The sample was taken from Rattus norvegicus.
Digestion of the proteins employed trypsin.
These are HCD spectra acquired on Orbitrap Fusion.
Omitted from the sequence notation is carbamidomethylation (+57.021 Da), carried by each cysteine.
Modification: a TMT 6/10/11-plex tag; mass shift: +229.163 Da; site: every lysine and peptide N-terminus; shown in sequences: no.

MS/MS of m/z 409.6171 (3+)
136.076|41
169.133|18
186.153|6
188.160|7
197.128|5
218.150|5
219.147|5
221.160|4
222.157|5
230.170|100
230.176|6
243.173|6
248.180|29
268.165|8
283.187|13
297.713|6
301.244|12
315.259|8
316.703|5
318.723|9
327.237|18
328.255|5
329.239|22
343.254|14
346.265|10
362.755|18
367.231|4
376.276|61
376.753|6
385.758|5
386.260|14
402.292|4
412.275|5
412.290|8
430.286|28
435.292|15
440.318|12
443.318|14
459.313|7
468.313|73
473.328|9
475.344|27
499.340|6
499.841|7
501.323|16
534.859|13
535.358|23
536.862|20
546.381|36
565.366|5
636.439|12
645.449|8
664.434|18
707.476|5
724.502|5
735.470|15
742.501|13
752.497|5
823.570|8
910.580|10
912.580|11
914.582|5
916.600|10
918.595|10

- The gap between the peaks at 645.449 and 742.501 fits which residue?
  Taking the difference yields 97.052, in agreement with proline (P), residue mass 97.053.

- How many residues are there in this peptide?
  7 residues.

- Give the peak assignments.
  376.276 (y1 +K), 475.344 (y2 +V), 546.381 (y3 +A), 645.449 (y4 +V), 742.501 (y5 +P), 329.239 (b1 +V), 243.173 (b2++ +R), 752.497 (b5 +PVA), 376.753 (b5++), 468.313 (b2-NH3), 565.366 (b3-NH3), 283.187 (b3-NH3++), 664.434 (b4-NH3), 735.470 (b5-NH3), 301.244 (a1), 724.502 (a5), 268.165 (int. PVA), 367.231 (int. PVAV), 230.170 (tag ion)

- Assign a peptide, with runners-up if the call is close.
  VRPVAVK
Certainty: very strong
Not ruled out: -

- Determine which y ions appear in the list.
  y1, y2, y3, y4 and y5.

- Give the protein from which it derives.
  High affinity cGMP-specific 3',5'-cyclic phosphodiesterase 9A (Pde9a, Q8QZV1), residues 78 to 84.

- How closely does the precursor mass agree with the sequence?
  That is an error of +1.5 ppm, since the calculated m/z is 409.6165.

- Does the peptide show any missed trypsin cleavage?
  None were missed.